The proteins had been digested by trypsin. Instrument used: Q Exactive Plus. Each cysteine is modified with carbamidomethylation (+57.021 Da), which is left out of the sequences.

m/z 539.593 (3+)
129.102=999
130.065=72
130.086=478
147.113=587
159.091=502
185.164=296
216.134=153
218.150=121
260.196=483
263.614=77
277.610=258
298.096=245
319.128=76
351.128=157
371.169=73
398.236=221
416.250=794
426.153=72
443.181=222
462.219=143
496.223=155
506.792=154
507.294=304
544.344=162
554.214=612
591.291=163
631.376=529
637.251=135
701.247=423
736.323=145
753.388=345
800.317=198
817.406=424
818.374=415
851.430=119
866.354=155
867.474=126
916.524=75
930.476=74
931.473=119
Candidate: HCQQM[+15.9949]VWSKPTAK (confidence 0.99)
Modifications: oxidation on M5
Theoretical neutral mass: 1615.7599 Da
Stretches of unproven order: H1-C2, P10-T11
Interpreted peaks:
147.113  y1
218.150  y2
416.250  y4
544.344  y5
631.376  y6
916.524  y8
298.096  b2
426.153  b3
554.214  b4
277.610  b4 2+
701.247  b5
351.128  b5 2+
800.317  b6
129.102  y1-H2O
130.086  y1-NH3
398.236  y4-H2O
637.251  b5-CH4SO
736.323  b6-CH4SO
216.134  int SK
159.091  immonium W